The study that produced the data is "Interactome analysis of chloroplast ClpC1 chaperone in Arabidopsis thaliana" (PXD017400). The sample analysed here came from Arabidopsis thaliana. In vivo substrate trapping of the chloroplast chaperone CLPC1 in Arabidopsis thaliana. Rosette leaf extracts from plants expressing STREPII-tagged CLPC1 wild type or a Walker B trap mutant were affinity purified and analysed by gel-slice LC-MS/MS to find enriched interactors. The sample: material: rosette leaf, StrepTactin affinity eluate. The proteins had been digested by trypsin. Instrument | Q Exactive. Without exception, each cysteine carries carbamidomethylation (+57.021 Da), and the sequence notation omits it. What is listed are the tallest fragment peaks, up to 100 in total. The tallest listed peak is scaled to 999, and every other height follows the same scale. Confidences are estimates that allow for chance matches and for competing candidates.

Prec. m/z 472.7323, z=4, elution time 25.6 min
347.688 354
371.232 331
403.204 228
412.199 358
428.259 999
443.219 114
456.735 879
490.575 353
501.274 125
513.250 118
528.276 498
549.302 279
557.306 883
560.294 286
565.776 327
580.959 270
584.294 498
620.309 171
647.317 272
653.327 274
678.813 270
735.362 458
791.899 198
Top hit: M[Oxidation]GTLIDRFDEHEGPVR, probability 0.99
Mods: oxidation on M1 | Calculated mass: 1886.8945 Da | Precursor neutral mass: 1886.900 Da | Order not fixed by the main ion series: G2-T3, R7-D9, G13-R16
Peak assignments:
y4 428.259
y5 557.306
y13^3 528.276
y12^2 735.362
y7^2 412.199
y6^2 347.688
y12^3 490.575
b6 647.317
y15^3 580.959
y11^2 678.813
y7-H2O^2 403.204
y13^2 791.899